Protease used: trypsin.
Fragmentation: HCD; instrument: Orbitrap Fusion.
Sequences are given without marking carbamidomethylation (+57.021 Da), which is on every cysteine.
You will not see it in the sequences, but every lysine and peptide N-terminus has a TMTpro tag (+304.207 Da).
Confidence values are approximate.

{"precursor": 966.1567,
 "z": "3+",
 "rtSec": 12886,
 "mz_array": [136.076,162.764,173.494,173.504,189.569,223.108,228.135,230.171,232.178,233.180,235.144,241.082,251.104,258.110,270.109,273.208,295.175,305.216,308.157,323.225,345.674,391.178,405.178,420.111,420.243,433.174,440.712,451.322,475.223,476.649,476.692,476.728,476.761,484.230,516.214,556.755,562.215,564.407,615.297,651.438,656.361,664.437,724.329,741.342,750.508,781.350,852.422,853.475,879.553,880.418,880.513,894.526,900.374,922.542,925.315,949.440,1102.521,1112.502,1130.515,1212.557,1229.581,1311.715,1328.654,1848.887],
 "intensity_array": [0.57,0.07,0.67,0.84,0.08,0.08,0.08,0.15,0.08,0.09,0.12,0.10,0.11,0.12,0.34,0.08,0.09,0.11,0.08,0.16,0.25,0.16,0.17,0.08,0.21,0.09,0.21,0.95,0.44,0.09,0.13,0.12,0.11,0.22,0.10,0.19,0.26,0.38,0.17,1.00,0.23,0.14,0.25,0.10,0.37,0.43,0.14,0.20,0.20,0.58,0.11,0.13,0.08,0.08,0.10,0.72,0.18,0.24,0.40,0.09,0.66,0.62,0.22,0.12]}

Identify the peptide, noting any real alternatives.
DGSCGVSYVVQEPGDYEVSIK - 0.99

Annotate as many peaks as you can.
136.076 imm(Y)
223.108 int SY-28
228.135 int VQ
251.104 int SY
258.110 int QE
270.109 int PGD
305.216 tag ion
420.243 b1
433.174 int PGDY
451.322 y1
562.215 int PGDYE
564.407 y2
651.438 y3
656.361 y9^2
724.329 b4
750.508 y4
781.350 b5
852.422 a6
879.553 y5
880.418 b6
949.440 b7-18
1102.521 a8
1112.502 b8-18
1130.515 b8
1229.581 b9
1311.715 y9
1328.654 b10

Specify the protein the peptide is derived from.
Filamin-C (Flnc, Q8VHX6), residues 2367 to 2387.

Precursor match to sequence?
The m/z calculates to 966.1559, so the error is +0.9 ppm.

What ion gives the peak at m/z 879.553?
What appears at m/z 879.553 is y5, namely the last 5 residues (EVSIK), charge 1+.

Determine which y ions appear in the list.
y1, y2, y3, y4, y5 and y9.